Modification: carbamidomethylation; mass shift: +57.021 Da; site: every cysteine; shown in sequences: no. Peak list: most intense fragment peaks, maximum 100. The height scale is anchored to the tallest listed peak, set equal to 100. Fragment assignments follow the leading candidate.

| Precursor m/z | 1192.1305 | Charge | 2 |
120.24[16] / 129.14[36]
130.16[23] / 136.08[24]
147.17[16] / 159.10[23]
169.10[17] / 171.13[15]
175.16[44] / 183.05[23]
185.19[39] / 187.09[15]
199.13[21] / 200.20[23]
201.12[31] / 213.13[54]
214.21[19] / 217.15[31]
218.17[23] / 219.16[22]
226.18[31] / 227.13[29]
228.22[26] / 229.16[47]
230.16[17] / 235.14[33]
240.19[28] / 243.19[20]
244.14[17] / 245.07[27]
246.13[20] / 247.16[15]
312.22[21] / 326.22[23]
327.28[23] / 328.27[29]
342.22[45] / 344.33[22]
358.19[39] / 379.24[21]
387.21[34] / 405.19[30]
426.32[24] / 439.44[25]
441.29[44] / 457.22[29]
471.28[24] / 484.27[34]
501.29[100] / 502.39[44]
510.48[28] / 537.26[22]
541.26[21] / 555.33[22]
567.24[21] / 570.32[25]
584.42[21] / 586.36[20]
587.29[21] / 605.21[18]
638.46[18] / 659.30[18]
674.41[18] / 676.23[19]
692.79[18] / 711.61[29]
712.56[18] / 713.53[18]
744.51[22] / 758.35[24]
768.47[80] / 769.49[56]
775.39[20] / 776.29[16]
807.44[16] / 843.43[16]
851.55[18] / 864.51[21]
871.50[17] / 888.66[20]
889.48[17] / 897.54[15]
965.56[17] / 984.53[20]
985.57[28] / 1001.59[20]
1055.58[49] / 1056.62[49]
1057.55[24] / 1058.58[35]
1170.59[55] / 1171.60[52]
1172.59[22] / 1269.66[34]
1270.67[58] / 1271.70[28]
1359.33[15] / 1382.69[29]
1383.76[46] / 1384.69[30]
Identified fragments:
y4: 501.29
y7: 768.47
y11: 1170.59
y10: 1055.58
y1: 175.16
y4 M+1: 502.39
b4-H2O: 387.21
y12: 1269.66
b4: 405.19
y13: 1382.69
b3-H2O: 240.19
b10: 1001.59
y9: 984.53
b8: 775.39
b7: 676.23
b2: 171.13
y8: 897.54
Interpretation: GLSM(ox)VDGVLLLVDASEGPLPQTR (high, 99%)
Modified residues: oxidation on M4
Matched intensity: 23%
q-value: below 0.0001
From protein: Large ribosomal subunit assembly factor BipA (typA, I7G6X1)
Precursor neutral mass: 2382.246 Da
Order taken from the database: G1-L2, S3-M4, V5-G7, G17-L19, P20-T22

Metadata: Sample from Mycolicibacterium smegmatis. Recorded for this sample: material: whole cells; medium: Middlebrook 7H9; time: mid-exponential phase (OD600 0.8); genotype: wild type. Digestion enzyme: trypsin. The mass spectrometer used for acquisition was Orbitrap Fusion. Fragment m/z values are accurate only to about 0.5.